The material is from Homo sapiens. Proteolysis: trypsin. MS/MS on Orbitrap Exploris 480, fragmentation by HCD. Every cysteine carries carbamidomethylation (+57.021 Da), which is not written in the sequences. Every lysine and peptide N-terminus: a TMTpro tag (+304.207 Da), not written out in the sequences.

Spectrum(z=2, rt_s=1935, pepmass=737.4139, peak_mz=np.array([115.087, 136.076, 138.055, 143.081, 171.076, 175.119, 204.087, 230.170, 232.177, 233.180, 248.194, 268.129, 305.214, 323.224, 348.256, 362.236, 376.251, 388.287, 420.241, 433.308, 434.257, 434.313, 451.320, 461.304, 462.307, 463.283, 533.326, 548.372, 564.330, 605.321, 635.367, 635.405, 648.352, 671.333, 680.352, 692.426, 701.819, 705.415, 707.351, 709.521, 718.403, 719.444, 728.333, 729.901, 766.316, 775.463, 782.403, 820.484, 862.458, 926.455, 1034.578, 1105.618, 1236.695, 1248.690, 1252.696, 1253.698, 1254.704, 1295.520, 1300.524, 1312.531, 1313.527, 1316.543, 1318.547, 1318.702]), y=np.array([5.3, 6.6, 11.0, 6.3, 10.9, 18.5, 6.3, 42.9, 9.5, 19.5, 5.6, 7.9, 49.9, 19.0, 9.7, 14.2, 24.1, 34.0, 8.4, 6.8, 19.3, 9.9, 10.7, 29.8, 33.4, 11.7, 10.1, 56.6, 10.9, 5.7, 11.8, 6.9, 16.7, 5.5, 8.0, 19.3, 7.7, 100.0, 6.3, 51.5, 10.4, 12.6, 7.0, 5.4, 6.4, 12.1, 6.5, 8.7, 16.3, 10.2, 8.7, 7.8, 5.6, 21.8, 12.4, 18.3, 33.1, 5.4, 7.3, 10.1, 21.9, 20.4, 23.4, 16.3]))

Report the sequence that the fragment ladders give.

Converting the precursor at m/z 737.4139 (2+) to neutral mass gives 1472.813 Da.

The y-ion series, read from the C-terminus, with a start of 19.018 (water plus a proton):
y1 451.320: +432.302 = K(+304.21)
y2 548.372: +97.052 = P
y3 635.405: +87.033 = S
y4 692.426: +57.021 = G
Subtract the last y ion from the whole peptide (MH+): 781.39 = an open gap

b series, read from the N-terminus, beginning at a proton (1.007):
b1 376.251: +375.244 = A with the terminal +304.21
b2 463.283: +87.032 = S
b3 564.330: +101.047 = T
b4 635.367: +71.037 = A
b5 782.403: +147.036 = M(+15.99)
b7 926.455: +144.052 = a gap consistent with G + S
The last b ion falls 529.35 short of MH+ minus water, which corresponds to a gap consistent with K(+304.21) + P

Peptide match ASTAM[Oxidation]GSPK; calc. mass 1472.815 Da.

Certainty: 0.99
Ion assignments:
705.415,p-CH4SO²⁺
548.372,y2
305.214,whole tag
376.251,b1
692.426,y4
862.458,b7-CH4SO
775.463,y5-CH4SO
635.367,b4
463.283,b2
564.330,b3
451.320,y1
718.403,b5-CH4SO
926.455,b7
348.256,a1
1034.578,y8-CH4SO
635.405,y3
433.308,y1-H2O
782.403,b5